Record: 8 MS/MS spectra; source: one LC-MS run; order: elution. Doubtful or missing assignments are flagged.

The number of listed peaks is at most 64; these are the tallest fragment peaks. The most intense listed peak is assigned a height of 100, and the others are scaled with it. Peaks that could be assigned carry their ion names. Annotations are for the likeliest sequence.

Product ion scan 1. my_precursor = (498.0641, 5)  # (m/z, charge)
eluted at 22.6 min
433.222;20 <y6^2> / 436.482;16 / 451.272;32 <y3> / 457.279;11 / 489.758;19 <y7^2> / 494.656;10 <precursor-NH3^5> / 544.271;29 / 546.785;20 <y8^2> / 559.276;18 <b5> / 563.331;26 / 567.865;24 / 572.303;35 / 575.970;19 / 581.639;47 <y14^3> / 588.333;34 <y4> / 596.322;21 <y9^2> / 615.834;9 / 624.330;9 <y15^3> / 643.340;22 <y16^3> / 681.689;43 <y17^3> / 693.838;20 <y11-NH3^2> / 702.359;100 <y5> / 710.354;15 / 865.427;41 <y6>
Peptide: SLDKN[Deamidated]GKPNKPDVNLYNHYLR
Conf.: moderate
Alternatives: SLDKNGKPN[Deamidated]KPDVNLYNHYLR (very low)

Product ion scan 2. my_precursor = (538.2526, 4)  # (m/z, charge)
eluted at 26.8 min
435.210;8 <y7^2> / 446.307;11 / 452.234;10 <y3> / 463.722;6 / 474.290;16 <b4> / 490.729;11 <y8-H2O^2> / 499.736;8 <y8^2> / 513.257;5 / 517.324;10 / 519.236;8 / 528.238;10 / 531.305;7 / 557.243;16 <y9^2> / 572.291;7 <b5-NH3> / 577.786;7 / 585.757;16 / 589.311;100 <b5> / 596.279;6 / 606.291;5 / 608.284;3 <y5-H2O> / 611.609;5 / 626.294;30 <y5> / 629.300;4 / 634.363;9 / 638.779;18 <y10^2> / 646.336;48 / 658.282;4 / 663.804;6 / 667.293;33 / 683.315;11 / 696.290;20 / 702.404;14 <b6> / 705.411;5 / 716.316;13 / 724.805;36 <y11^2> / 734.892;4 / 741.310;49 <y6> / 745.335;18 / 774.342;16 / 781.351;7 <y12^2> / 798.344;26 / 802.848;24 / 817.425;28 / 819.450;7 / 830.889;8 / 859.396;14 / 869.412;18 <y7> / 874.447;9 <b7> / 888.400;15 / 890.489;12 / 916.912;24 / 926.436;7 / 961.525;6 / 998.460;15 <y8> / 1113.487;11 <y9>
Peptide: RIGFDLD[Carbamidomethyl]YDEKDSSYNR
Conf.: low
Alternatives: RIGFDLDYD[Carbamidomethyl]EKDSSYNR (very low); RIGFDLDYDEK[Carbamidomethyl]DSSYNR (very low)
Too few site-determining ions to place the modification firmly.

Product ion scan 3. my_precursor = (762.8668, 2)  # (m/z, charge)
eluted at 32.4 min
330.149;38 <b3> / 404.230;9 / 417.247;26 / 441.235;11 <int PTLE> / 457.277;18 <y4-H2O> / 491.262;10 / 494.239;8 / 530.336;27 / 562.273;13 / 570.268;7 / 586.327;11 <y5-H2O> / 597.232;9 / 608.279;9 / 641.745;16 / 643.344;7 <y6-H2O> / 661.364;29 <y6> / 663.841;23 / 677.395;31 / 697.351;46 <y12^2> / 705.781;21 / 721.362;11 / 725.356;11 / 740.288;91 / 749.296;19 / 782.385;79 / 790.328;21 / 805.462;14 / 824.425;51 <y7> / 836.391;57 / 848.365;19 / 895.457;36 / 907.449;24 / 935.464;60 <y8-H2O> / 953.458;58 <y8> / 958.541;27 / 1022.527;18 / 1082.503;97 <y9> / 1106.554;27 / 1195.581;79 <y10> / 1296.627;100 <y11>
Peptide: MPTLEEYGT[Formyl]NLTK
Conf.: low
Alternatives: MPTLEEYGTNLT[Formyl]K (low)
Too few site-determining ions to place the modification firmly.

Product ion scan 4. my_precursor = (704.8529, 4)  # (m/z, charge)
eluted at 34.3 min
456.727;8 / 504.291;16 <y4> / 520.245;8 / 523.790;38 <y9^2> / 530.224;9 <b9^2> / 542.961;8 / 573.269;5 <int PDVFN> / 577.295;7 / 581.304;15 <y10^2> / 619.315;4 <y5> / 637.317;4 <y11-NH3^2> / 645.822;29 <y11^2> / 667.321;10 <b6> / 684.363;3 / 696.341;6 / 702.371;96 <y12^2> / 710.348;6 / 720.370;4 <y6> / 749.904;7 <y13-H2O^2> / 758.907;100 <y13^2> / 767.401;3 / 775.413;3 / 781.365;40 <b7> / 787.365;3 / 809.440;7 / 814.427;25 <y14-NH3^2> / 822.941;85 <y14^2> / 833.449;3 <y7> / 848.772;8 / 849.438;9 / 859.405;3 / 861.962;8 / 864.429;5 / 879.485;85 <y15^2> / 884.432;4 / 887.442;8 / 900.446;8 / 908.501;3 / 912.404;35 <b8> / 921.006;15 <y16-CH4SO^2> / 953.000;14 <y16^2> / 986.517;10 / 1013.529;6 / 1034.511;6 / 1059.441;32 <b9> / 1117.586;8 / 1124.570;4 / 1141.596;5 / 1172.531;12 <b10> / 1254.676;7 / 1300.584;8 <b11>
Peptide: AHPDVFNMM[Oxidation]LQILEDGRLTDSK[Carbamidomethyl]GR
Conf.: moderate

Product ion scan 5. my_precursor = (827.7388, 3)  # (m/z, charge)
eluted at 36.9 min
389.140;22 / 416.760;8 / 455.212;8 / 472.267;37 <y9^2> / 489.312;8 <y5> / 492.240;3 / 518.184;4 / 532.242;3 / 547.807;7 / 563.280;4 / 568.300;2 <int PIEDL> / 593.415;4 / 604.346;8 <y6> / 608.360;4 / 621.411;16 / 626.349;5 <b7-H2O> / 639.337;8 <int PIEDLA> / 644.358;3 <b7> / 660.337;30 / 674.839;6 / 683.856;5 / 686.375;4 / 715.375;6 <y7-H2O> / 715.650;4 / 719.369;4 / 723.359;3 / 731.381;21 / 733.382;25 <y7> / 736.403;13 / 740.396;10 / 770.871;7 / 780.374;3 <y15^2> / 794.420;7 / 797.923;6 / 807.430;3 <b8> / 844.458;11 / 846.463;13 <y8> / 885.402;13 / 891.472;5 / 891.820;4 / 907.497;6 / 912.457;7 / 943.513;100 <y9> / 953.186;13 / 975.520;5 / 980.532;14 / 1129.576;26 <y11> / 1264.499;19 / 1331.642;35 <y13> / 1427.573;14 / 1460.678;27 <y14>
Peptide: SALVTTAYDVEN[Deamidated]SGEPIEDLATGK
Conf.: high
Calculated mass: 2480.1806 Da

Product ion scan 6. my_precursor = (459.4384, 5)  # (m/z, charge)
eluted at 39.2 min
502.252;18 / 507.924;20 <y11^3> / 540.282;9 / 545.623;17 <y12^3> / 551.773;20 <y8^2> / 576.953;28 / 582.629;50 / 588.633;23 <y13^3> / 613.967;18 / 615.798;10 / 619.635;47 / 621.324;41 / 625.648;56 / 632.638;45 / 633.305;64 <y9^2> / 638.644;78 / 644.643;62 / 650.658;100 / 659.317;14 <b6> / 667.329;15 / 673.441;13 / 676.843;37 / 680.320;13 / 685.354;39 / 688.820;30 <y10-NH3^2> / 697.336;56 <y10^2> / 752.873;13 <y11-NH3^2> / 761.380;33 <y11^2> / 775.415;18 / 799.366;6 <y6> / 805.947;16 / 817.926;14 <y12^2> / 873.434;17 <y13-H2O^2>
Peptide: SLVTEELKQYFRPEFLNR, carrying an aluminium ion in place of three protons (+23.958 Da) at an undetermined site
Conf.: low

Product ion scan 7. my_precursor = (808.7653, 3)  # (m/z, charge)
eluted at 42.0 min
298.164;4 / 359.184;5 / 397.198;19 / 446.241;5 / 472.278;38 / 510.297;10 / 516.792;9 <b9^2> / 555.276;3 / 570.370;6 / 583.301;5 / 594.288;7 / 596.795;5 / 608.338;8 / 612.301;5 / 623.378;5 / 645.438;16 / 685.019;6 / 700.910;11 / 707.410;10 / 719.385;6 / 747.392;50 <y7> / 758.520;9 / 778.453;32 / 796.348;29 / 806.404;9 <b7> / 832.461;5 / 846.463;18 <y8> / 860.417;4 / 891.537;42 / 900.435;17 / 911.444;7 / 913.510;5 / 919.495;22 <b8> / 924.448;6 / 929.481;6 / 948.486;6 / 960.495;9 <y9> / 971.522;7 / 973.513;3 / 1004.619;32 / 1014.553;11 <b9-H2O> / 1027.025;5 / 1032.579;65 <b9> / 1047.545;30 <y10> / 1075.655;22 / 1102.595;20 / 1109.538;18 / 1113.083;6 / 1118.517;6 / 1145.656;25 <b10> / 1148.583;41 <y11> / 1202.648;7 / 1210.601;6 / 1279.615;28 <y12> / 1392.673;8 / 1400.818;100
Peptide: TVDFKNTLLIMTSNVGS[Formyl]SVIEK
Conf.: very low
Alternatives: TVDFKNTLLIMTSNVGSS[Formyl]VIEK (very low)
Too few site-determining ions to place the modification firmly.

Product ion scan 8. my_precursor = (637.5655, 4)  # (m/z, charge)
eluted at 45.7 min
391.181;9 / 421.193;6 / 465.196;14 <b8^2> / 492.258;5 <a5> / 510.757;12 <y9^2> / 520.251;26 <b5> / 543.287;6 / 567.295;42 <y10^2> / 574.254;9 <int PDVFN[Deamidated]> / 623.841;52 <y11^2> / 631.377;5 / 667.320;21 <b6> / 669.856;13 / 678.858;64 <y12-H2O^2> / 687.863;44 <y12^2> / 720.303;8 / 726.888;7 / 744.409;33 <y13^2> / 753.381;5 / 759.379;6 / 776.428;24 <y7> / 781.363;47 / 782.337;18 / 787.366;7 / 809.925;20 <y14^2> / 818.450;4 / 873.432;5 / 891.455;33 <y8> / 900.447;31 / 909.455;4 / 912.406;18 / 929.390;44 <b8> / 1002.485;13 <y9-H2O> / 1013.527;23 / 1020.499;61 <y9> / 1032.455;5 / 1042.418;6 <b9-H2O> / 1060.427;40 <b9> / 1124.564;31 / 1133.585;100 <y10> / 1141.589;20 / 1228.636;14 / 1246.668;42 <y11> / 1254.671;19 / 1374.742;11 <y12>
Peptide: AHPDVFN[Deamidated]M[Oxidation]MLQILEDGRLTDSK
Conf.: very high
Calculated mass: 2546.2145 Da

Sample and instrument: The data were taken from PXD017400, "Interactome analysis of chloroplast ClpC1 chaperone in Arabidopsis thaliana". The sample comes from Arabidopsis thaliana. The sample: material: rosette leaf, StrepTactin affinity eluate. Protein digestion was performed with trypsin. For these measurements the instrument was Q Exactive.